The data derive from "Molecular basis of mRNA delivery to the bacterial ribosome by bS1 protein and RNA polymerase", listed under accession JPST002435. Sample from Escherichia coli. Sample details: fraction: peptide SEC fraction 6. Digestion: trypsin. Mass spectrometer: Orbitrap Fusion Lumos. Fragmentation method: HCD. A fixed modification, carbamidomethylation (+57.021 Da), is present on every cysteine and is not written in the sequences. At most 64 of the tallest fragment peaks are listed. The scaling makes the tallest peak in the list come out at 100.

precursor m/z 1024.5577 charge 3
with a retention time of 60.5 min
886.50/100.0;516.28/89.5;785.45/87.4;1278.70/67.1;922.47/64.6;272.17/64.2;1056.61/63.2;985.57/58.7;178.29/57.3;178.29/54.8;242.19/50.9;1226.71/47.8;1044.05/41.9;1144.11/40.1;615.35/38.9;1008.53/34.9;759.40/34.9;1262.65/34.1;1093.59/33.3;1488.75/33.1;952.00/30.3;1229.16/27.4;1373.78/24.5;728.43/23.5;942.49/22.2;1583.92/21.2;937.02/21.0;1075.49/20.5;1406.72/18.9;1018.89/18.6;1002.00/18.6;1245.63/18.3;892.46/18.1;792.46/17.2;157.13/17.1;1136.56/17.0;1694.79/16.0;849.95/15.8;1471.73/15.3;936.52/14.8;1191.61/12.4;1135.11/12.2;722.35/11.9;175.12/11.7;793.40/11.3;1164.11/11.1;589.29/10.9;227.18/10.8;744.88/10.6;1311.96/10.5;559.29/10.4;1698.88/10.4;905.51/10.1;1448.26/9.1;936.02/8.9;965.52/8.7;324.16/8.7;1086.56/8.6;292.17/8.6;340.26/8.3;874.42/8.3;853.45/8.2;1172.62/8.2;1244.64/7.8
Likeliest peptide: QAGIALAGGHSIDAPEPIFGLAVTGIVPTE[Methyl]R
Confidence in the match: very likely, 85%
Other possibilities: none close
Molecular formula: C138H223N37O42
Calculated monoisotopic mass: 3070.6451 Da
Error: +2.0 ppm
Bond coverage: 15 of 30
Protein: Selenide, water dikinase (selD, P66794)
Protein's organism: Escherichia coli
Interpreted peaks:
886.50/100.0 (y8);516.28/89.5 (y4);785.45/87.4 (y7);1278.70/67.1 (b27++);922.47/64.6 (unassigned);272.17/64.2 (unassigned);1056.61/63.2 (y10);985.57/58.7 (y9);178.29/57.3 (unassigned);178.29/54.8 (unassigned);242.19/50.9 (unassigned);1226.71/47.8 (y12);1044.05/41.9 (b22++);1144.11/40.1 (b24++);615.35/38.9 (y5);1008.53/34.9 (b21++);759.40/34.9 (unassigned);1262.65/34.1 (b14);1093.59/33.3 (b23++);1488.75/33.1 (b16);952.00/30.3 (b20++);1229.16/27.4 (b26++);1373.78/24.5 (y13);728.43/23.5 (y6);942.49/22.2 (unassigned);1583.92/21.2 (y15);937.02/21.0 (unassigned);1075.49/20.5 (unassigned);1406.72/18.9 (unassigned);1018.89/18.6 (precursor-NH3+++);1002.00/18.6 (unassigned);1245.63/18.3 (b14-NH3);892.46/18.1 (unassigned);792.46/17.2 (y15++);157.13/17.1 (unassigned);1136.56/17.0 (unassigned);1694.79/16.0 (unassigned);849.95/15.8 (b18++);1471.73/15.3 (b16-NH3);936.52/14.8 (unassigned);1191.61/12.4 (b13);1135.11/12.2 (b24-H2O++);722.35/11.9 (unassigned);175.12/11.7 (y1);793.40/11.3 (b17++);1164.11/11.1 (b25-NH3++);589.29/10.9 (unassigned);227.18/10.8 (unassigned);744.88/10.6 (b16++);1311.96/10.5 (unassigned);559.29/10.4 (unassigned);1698.88/10.4 (b18);905.51/10.1 (y17++);1448.26/9.1 (unassigned);936.02/8.9 (unassigned);965.52/8.7 (unassigned);324.16/8.7 (int(PEP));1086.56/8.6 (unassigned);292.17/8.6 (unassigned);340.26/8.3 (unassigned);874.42/8.3 (unassigned);853.45/8.2 (unassigned);1172.62/8.2 (b25++);1244.64/7.8 (b14-H2O)